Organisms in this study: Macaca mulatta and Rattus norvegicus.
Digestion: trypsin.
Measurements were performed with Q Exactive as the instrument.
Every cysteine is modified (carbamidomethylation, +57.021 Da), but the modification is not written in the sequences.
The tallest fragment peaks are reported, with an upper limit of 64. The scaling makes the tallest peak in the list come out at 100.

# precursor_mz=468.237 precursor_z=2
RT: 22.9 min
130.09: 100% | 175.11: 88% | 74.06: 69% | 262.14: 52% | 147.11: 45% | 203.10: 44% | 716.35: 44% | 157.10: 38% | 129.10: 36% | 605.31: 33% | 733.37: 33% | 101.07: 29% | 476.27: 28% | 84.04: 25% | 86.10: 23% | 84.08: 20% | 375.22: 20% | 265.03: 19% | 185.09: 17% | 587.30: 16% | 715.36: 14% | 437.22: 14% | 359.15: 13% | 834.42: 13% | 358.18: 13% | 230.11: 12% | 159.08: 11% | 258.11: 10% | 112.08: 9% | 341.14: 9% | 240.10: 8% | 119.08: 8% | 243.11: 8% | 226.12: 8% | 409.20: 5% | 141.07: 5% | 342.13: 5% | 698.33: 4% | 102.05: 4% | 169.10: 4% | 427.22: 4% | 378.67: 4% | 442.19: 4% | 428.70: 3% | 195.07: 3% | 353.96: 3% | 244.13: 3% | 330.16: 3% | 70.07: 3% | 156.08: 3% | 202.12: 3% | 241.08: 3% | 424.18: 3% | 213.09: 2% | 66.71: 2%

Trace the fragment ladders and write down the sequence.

Precursor record: m/z 468.237 | charge 2+ | neutral mass 934.459 Da.

We read the y series from the C-terminus, starting from water plus a proton (19.018):
y1 147.11: +128.09 = K
y2 262.14: +115.03 = D
y3 375.22: +113.08 = L/I
y4 476.27: +101.05 = T
y5 605.31: +129.04 = E
y6 733.37: +128.06 = Q
y7 834.42: +101.05 = T
Last y -> MH+ (whole peptide): 101.05 = T

Sequence matched: TTQETIDK (theoretical mass 934.461 Da). Telling L from I takes more than these masses.

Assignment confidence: 99%
Labelled peaks: 74.06 is a1; 84.04 is imm(E-H2O); 84.08 is imm(K-NH3); 86.10 is imm(L/I); 101.07 is imm(Q); 102.05 is imm(E); 129.10 is y1-H2O; 130.09 is y1-NH3; 147.11 is y1; 175.11 is a2; 185.09 is b2-H2O; 202.12 is int. TQ-CO; 203.10 is b2; 230.11 is int. TQ; 240.10 is int. QE-H2O; 244.13 is y2-H2O; 258.11 is int. QE; 262.14 is y2; 330.16 is int. TID; 341.14 is int. TQE-H2O; 358.18 is y6-H2O 2+; 359.15 is int. TQE; 375.22 is y3; 409.20 is y7-NH3 2+; 442.19 is b4-H2O; 476.27 is y4; 587.30 is y5-H2O; 605.31 is y5; 715.36 is y6-H2O; 716.35 is y6-NH3; 733.37 is y6; 834.42 is y7